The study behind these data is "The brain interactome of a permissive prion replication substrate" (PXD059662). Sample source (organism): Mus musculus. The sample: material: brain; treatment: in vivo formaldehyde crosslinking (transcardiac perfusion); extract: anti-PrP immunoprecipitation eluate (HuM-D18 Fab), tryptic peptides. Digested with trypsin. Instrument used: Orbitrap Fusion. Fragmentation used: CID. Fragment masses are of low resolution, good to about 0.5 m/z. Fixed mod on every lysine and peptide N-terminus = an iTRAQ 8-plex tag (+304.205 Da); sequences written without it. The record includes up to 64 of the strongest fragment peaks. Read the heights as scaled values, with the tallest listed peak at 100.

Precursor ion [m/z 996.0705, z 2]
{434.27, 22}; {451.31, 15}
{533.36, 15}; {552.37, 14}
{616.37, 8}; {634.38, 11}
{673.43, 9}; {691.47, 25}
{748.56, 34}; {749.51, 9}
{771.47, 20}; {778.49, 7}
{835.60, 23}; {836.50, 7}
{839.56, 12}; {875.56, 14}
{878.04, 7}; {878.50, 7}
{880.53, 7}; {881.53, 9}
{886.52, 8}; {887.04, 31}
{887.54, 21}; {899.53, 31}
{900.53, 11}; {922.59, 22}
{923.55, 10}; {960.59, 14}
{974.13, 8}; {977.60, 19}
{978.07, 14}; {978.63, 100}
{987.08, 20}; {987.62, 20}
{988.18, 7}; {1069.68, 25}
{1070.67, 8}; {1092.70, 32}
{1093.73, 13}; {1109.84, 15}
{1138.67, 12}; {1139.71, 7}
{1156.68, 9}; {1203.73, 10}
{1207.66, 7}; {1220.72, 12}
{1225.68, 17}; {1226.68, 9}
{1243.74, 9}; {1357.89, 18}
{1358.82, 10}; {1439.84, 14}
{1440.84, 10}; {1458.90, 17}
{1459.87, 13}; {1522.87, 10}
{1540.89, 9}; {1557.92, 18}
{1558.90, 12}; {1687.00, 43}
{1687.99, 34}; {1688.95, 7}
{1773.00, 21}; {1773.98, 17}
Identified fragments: 451.31 -> y1+ | 552.37 -> y2+ | 748.56 -> y4+ | 835.60 -> y5+ | 922.59 -> y6+ | 1092.70 -> y8+ | 1220.72 -> y9+ | 1357.89 -> y10+ | 1458.90 -> y11+ | 1557.92 -> y12+ | 434.27 -> b1+ | 533.36 -> b2+ | 634.38 -> b3+ | 771.47 -> b4+ | 899.53 -> b5+ | 1069.68 -> b7+ | 1156.68 -> b8+ | 1243.74 -> b9+ | 1439.84 -> b11+ | 1540.89 -> b12+ | 1203.73 -> y9-NH3+ | 616.37 -> b3-H2O+ | 881.53 -> b5-H2O+ | 1138.67 -> b8-H2O+ | 1225.68 -> b9-H2O+ | 1522.87 -> b12-H2O+ | 987.08 -> p-H2O++ | 749.51 -> y4+ iso1 | 836.50 -> y5+ iso1 | 900.53 -> b5+ iso1 | 923.55 -> y6+ iso1 | 1070.67 -> b7+ iso1 | 1093.73 -> y8+ iso1 | 1358.82 -> y10+ iso1 | 1459.87 -> y11+ iso1 | 1558.90 -> y12+ iso1
Likeliest peptide: EVTHQGLSSPVTK
Assignment confidence: very high, 99%
Modified residues: only the fixed ones
Molecular formula: C73[13C]14H147N23[15N]2O27
Explained intensity: 52%
Bonds covered: 10 of 12
Order not shown by the fragments: G6-L7, P10-V11